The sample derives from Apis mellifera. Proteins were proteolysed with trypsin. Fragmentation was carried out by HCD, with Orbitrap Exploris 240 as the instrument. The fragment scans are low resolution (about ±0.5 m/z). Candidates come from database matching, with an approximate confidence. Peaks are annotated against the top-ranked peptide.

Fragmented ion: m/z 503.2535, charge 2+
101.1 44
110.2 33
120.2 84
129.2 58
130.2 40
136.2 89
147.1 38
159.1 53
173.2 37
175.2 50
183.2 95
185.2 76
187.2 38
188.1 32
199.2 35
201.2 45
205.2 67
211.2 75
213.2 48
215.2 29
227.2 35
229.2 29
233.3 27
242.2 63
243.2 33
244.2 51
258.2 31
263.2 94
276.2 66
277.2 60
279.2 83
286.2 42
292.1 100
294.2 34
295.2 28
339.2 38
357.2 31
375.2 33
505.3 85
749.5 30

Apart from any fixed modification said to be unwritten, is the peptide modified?
Negative.

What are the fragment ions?
147.1 = y1 +K, 244.2 = y2 +P, 101.1 = a1, 215.2 = a2, 339.2 = y3-18 or b3-18, 357.2 = y3 or b3, 136.2 = Y immonium

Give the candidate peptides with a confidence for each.
QNNYEIPK [95%]